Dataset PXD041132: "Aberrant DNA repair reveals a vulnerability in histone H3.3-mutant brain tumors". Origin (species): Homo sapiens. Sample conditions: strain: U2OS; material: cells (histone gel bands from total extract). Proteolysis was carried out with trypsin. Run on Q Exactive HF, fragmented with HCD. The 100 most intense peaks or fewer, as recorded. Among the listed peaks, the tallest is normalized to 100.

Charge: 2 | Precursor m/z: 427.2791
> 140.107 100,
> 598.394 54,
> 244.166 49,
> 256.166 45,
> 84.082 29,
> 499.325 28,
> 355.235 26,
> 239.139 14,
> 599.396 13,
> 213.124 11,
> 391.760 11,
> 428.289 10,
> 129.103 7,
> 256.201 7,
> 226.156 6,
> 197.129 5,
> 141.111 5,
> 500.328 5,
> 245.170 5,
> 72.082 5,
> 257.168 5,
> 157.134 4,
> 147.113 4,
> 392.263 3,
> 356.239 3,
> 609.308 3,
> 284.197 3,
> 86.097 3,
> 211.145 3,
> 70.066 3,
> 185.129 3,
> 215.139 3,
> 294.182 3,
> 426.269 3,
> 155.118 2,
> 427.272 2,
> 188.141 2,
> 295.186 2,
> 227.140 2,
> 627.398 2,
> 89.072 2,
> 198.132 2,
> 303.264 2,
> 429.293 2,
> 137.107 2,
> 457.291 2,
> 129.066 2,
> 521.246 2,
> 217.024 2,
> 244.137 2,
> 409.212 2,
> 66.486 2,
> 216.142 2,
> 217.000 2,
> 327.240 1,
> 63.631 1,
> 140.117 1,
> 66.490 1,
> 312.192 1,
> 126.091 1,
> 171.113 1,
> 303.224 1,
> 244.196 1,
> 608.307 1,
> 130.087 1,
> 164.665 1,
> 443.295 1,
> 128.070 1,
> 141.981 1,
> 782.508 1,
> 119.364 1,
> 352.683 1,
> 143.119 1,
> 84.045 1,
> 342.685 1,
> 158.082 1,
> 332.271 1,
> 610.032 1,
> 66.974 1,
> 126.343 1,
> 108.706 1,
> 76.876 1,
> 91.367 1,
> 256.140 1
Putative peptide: AK[+56.0262]VAK[+56.0262]PK
Confidence: very likely, 90%
Modifications: propionylation on K2 and propionylation on K5
Formula: C40H72N10O10
Calculated mass: 852.5433 Da
Precursor error: +0.4 ppm
Share of listed intensity explained: 60%
Cleavages seen: 5 of 6
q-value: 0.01
Protein match: Histone H1.2 (H1-2, P16403)
Protein positions: 177-183
Organism: Homo sapiens
Stretches of unproven order: A4-K5
Matched peaks: 147.113 y1+, 244.166 y2+, 499.325 y4+, 598.394 y5+, 782.508 y6+, 391.760 y6++, 256.166 b2+, 355.235 b3+, 129.103 y1-H2O+, 130.087 y1-NH3+, 226.156 y2-H2O+, 227.140 y2-NH3+, 239.139 b2-NH3+, 327.240 a3+, 143.119 int VA-CO, 171.113 int VA, 256.201 int K[+56.0262]V-CO, 284.197 int K[+56.0262]V, 70.066 immonium P, 72.082 immonium V, 84.082 immonium K-NH3, 245.170 y2+ isotope, 257.168 b2+ isotope, 356.239 b3+ isotope, 392.263 y6++ isotope, 500.328 y4+ isotope, 599.396 y5+ isotope